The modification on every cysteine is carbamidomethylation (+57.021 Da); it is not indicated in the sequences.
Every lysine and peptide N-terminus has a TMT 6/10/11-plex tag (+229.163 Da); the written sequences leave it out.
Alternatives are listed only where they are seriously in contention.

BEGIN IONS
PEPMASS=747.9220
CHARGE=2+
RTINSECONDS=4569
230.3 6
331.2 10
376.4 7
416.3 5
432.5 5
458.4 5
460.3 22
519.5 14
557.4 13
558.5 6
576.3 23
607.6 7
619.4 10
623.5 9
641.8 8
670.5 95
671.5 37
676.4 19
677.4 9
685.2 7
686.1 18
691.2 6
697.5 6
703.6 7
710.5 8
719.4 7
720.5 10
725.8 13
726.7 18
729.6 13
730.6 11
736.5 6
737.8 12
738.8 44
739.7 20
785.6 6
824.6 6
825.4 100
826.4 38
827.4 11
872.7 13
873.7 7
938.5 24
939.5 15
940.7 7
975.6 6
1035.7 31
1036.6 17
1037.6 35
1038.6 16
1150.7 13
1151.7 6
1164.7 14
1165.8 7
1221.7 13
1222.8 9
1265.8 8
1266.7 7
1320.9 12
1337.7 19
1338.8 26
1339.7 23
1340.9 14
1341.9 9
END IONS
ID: TEYSDLVLAVR (near certain, 99%)
Precursor error: +0.1 ppm; Matched intensity: 60%; Bonds covered: 9 of 10; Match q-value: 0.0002; Protein match: Gamma-glutamyl phosphate reductase (proA, Q31KX4); Position in protein: 310-320; Observed mass: 1493.829 Da
Peak labels: 458.4 -> y4 | 557.4 -> y5 +V | 670.5 -> y6 +L | 785.6 -> y7 +D | 872.7 -> y8 +S | 1035.7 -> y9 +Y | 1164.7 -> y10 +E | 331.2 -> b1 +T | 460.3 -> b2 +E | 623.5 -> b3 +Y | 710.5 -> b4 +S | 825.4 -> b5 +D | 938.5 -> b6 +L | 1037.6 -> b7 +V | 1150.7 -> b8 +L | 1221.7 -> b9 +A | 738.8 -> parent-H2O²⁺ | 558.5 -> y5 M+1 | 671.5 -> y6 M+1 | 826.4 -> b5 M+1 | 873.7 -> y8 M+1 | 939.5 -> b6 M+1 | 1036.6 -> y9 M+1 | 1038.6 -> b7 M+1 | 1151.7 -> b8 M+1 | 1165.8 -> y10 M+1 | 1222.8 -> b9 M+1

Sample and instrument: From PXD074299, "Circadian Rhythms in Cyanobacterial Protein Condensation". Species sampled: Synechococcus elongatus PCC 7942 = FACHB-805. Proteolysis: trypsin. Acquired on Orbitrap Fusion Lumos with CID. Fragments were measured at unit resolution, so match them within 0.5 m/z.